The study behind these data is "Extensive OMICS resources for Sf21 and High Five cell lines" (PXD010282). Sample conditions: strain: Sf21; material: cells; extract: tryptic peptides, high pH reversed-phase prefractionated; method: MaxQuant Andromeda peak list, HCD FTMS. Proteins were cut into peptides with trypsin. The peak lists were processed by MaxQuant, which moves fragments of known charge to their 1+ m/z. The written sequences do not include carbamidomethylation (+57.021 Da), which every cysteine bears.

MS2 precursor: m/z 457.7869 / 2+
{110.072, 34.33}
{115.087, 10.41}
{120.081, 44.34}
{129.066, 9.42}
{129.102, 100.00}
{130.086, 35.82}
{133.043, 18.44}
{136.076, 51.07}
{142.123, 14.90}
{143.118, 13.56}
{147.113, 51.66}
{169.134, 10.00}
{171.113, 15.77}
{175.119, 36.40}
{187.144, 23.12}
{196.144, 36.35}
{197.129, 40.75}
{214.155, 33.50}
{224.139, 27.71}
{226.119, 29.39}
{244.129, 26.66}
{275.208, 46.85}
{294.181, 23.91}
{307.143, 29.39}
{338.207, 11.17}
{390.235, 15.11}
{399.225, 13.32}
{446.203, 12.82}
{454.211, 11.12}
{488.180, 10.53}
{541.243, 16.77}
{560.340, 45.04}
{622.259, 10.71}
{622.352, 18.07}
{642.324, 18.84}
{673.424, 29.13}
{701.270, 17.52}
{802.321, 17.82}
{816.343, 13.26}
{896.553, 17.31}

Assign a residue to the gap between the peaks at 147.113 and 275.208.
The distance between the peaks is 128.095, which fits the residue mass of lysine (K), 128.095.

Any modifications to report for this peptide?
Nope.

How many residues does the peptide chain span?
Its length is 8 residues.

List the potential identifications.
QLLGIDKK
How sure: secure, 99%

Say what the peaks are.
y1 at 147.113, y2 at 275.208, y3 at 390.235, y5 at 560.340, y6 at 673.424, y1-H2O at 129.102, y1-NH3 at 130.086, b2-H2O at 224.139, b3-NH3 at 338.207, b6-H2O at 622.352, a2 at 214.155, internal-LGID at 399.225